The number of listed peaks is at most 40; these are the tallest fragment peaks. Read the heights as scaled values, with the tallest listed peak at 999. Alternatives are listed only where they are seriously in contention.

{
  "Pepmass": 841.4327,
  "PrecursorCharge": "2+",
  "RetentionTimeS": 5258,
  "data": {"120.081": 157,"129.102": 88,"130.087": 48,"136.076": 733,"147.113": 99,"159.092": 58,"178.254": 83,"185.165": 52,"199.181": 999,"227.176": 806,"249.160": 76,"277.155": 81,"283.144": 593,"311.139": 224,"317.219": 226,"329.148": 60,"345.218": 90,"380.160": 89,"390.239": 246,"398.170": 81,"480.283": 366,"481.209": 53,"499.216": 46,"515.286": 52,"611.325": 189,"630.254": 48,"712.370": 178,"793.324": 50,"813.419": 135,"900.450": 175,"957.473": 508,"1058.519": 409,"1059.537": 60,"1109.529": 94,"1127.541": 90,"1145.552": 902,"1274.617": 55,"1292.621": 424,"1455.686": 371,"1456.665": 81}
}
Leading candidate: LIYFSTGSTTMYGLK
P(correct): 99%
Alternatives: n/a
Chemical formula: C78H120N16O23S | Error: +4.5 ppm | Explained intensity: 92% | Bonds covered: 12 of 14 | Protein match: Dissimilatory sulfite reductase B (Moth_1599, Q2RI34) | Position in protein: 55-69 | Organism: Moorella thermoacetica | Order not fixed by the main ion series: G13-L14
Peak labels: 147.11 [y_1]; 317.22 [y_3]; 480.28 [y_4]; 611.33 [y_5]; 712.37 [y_6]; 813.42 [y_7]; 900.45 [y_8]; 957.47 [y_9]; 1058.52 [y_10]; 1145.55 [y_11]; 1292.62 [y_12]; 1455.69 [y_13]; 227.18 [b_2]; 390.24 [b_3]; 129.10 [y_1-H2O]; 130.09 [y_1-NH3]; 1127.54 [y_11-H2O]; 1274.62 [y_12-H2O]; 199.18 [a_2]; 249.16 [int IY-CO]; 277.16 [int IY]; 283.14 [int YF-CO]; 311.14 [int YF]; 380.16 [int YFS-H2O]; 398.17 [int YFS]; 499.22 [int YFST]; 120.08 [imm. F]; 136.08 [imm. Y]

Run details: The sample was sourced from Moorella thermoacetica ATCC 39073. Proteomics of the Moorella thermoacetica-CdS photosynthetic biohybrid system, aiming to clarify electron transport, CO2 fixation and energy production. The proteins had been digested by trypsin. Fragmentation was carried out by HCD, with Orbitrap Fusion Lumos as the instrument.